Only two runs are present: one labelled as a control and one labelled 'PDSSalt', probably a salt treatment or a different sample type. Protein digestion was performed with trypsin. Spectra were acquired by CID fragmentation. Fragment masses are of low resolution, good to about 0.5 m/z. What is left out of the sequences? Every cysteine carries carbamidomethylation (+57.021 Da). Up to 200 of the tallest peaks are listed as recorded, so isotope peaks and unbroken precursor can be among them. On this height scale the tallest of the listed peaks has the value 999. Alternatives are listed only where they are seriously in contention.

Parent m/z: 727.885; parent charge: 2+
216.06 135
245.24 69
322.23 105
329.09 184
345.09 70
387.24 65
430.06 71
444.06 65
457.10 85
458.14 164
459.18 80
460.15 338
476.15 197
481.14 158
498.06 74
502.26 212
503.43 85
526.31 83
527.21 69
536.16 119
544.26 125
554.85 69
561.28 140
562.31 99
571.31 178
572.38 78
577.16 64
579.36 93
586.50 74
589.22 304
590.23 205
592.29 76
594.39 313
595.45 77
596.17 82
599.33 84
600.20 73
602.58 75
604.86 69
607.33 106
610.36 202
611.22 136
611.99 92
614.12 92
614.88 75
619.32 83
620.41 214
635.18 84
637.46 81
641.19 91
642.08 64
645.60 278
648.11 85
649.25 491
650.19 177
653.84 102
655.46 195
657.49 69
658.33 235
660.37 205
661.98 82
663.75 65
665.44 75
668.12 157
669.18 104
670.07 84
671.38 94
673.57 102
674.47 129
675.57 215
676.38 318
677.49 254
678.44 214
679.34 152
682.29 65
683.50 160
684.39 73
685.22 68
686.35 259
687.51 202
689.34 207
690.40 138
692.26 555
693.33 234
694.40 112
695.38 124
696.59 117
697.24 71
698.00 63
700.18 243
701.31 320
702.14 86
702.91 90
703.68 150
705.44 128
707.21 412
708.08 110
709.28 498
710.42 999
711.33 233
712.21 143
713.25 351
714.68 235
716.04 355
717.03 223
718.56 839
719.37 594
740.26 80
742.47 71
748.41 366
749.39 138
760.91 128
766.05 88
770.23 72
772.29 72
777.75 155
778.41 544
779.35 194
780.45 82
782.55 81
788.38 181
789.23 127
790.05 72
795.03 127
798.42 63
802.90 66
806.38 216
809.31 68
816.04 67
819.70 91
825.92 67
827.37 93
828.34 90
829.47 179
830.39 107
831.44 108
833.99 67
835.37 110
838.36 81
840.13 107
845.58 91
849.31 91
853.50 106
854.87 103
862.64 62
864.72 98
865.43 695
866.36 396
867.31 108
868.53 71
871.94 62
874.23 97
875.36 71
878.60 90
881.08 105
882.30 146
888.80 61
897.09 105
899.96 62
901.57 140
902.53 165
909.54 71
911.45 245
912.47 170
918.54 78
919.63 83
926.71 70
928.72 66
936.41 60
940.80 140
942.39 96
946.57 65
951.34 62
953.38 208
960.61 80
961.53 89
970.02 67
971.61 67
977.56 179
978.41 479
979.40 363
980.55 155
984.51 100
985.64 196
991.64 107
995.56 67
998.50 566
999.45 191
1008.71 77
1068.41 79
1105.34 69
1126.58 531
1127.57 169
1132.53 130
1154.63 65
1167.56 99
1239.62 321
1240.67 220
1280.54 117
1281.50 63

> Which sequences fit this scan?
SQIQSYVFDVIR [99%]

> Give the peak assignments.
b2: 216.06
b3: 329.09
y3: 387.24
y4: 502.26
y4 13C: 503.43
b5-H2O: 526.31
b5: 544.26
y5: 649.25
y5 13C: 650.19
b6: 707.21
b6 13C: 708.08
precursor-H2O²⁺: 718.56
y6: 748.41
y6 13C: 749.39
b7-H2O: 788.38
b7: 806.38
y7: 911.45
y7 13C: 912.47
b8-NH3: 936.41
b8: 953.38
y8: 998.50
y8 13C: 999.45
b9: 1068.41
y9: 1126.58
y9 13C: 1127.57
b10: 1167.56
y10: 1239.62
y10 13C: 1240.67
b11: 1280.54
b11 13C: 1281.50

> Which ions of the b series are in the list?
b2, b3, b5, b6, b7, b8, b9, b10 and b11.

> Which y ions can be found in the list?
y3, y4, y5, y6, y7, y8, y9 and y10.

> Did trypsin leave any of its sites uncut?
Missed sites: 0.

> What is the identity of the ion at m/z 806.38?
The identity of the m/z 806.38 peak is b7: the first 7 residues (SQIQSYV), charge 1+.